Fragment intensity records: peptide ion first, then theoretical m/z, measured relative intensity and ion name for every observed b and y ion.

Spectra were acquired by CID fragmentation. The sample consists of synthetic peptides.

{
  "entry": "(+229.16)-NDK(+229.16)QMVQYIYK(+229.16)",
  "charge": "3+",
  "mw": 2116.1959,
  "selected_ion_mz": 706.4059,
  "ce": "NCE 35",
  "m_z": [270.173, 326.715, 344.213, 376.276, 408.753, 459.240, 472.782, 521.810, 538.302, 539.339, 587.331, 587.836, 651.360, 652.423, 733.397, 789.939, 815.486, 816.498, 829.989, 871.471, 887.502, 943.545, 944.557, 1042.613, 1075.597, 1173.654, 1174.665, 1301.713, 1302.724, 1465.787],
  "i": [30, 10, 40, 250, 60, 330, 210, 20, 649, 689, 90, 609, 819, 999, 649, 569, 460, 150, 529, 130, 80, 270, 260, 80, 40, 40, 50, 10, 20, 10],
  "assignment": ["y2++", "y3++", "b1+", "y1+", "b3++", "b2+", "b4++", "y6++", "b5++", "y2+", "y7++", "b6++", "y8++", "y3+", "b8++", "b9++", "y4+", "b3+", "y9++", "b10++", "y10++", "y5+", "b4+", "y6+", "b5+", "y7+", "b6+", "y8+", "b7+", "b8+"]
}

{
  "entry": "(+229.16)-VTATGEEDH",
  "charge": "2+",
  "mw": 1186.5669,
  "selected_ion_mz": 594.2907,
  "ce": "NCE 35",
  "m_z": [271.104, 329.239, 379.651, 400.146, 430.286, 501.323, 529.189, 602.371, 659.393, 687.258, 758.295, 788.435, 859.343, 917.478, 1032.505],
  "i": [150, 90, 10, 90, 50, 130, 60, 90, 80, 60, 20, 350, 100, 460, 999],
  "assignment": ["y2+", "b1+", "y7++", "y3+", "b2+", "b3+", "y4+", "b4+", "b5+", "y6+", "y7+", "b6+", "y8+", "b7+", "b8+"]
}

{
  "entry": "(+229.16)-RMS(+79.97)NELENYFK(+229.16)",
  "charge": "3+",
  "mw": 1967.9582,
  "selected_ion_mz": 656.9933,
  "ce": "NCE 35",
  "m_z": [193.639, 259.160, 262.176, 342.659, 343.707, 376.276, 386.271, 399.680, 464.201, 465.250, 517.312, 520.744, 521.792, 523.344, 585.265, 586.313, 642.286, 643.335, 684.310, 686.407, 723.818, 792.354, 797.352, 798.353, 800.450, 927.396, 929.493, 1040.480, 1042.577, 1169.522, 1171.620, 1285.663],
  "i": [30, 20, 20, 50, 180, 759, 80, 120, 739, 70, 40, 589, 250, 909, 949, 999, 679, 500, 80, 500, 789, 30, 240, 100, 539, 80, 320, 90, 270, 20, 30, 20],
  "assignment": ["b1++", "b2++", "y2++", "b3++", "y3++", "y1+", "b1+", "b4++", "b5++", "y5++", "b2+", "b6++", "y6++", "y2+", "b7++", "y7++", "b8++", "y8++", "b3+", "y3+", "b9++", "y10++", "b10++", "b4+", "y4+", "b5+", "y5+", "b6+", "y6+", "b7+", "y7+", "y8+"]
}

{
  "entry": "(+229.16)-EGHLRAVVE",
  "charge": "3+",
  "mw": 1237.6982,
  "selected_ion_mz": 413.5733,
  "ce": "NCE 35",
  "m_z": [148.060, 247.129, 277.150, 359.213, 440.754, 496.796, 546.330, 573.336, 686.420],
  "i": [100, 40, 30, 20, 20, 280, 999, 10, 20],
  "assignment": ["y1+", "y2+", "b3++", "b1+", "y8++", "b7++", "b8++", "y5+", "y6+"]
}

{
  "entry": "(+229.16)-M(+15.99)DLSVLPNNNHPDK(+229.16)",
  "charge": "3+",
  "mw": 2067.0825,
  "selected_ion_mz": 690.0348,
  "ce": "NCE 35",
  "m_z": [363.211, 376.276, 377.206, 477.254, 491.303, 492.233, 582.802, 588.355, 639.344, 725.414, 732.394, 740.874, 788.936, 791.417, 839.457, 846.449, 904.501, 1164.596, 1343.683],
  "i": [61, 242, 61, 30, 61, 61, 242, 999, 91, 61, 61, 182, 212, 151, 30, 61, 394, 61, 61],
  "assignment": ["y4++", "y1+", "b1+", "y6++", "y2+", "b2+", "y8++", "y3+", "y9++", "y4+", "y11++", "b11++", "y12++", "b5+", "y5+", "y13++", "b6+", "y8+", "b10+"]
}

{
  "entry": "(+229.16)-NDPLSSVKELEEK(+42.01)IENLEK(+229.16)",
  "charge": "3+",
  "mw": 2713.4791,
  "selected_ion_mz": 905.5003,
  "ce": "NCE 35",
  "m_z": [376.276, 487.790, 505.318, 572.842, 600.327, 618.402, 656.869, 721.390, 732.445, 756.409, 758.427, 785.912, 822.948, 843.441, 861.488, 870.964, 886.996, 927.507, 936.530, 974.572, 992.028, 1049.049, 1070.604, 1080.104, 1105.591, 1128.630, 1144.677, 1170.113, 1186.144, 1199.647, 1273.720, 1312.731, 1402.763, 1441.774, 1570.816],
  "i": [210, 70, 440, 20, 40, 150, 70, 70, 250, 60, 20, 50, 10, 60, 509, 280, 140, 320, 10, 150, 250, 190, 20, 10, 999, 10, 40, 300, 30, 20, 30, 40, 40, 40, 30],
  "assignment": ["y1+", "y6++", "y2+", "y7++", "b9++", "y3+", "b10++", "b11++", "y4+", "b5+", "y10++", "b12++", "y11++", "b6+", "y5+", "b13++", "y12++", "b14++", "y13++", "y6+", "b15++", "b16++", "b8+", "y16++", "b17++", "y17++", "y7+", "b18++", "y18++", "b9+", "y8+", "b10+", "y9+", "b11+", "b12+"]
}

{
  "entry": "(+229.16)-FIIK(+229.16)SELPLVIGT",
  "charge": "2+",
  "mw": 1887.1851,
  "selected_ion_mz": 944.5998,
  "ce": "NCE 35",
  "m_z": [377.239, 490.323, 588.873, 599.376, 603.407, 643.400, 645.415, 693.942, 699.942, 712.460, 750.484, 756.484, 800.018, 856.560, 885.071, 928.535, 960.665, 1176.739, 1285.793, 1289.823, 1599.029],
  "i": [50, 20, 120, 50, 20, 10, 270, 70, 120, 70, 529, 20, 999, 639, 290, 20, 20, 60, 10, 160, 10],
  "assignment": ["b1+", "b2+", "b6++", "y6+", "b3+", "y10++", "b7++", "b8++", "y11++", "y7+", "b9++", "y12++", "b10++", "b11++", "b12++", "y9+", "b4+", "b6+", "y10+", "b7+", "b10+"]
}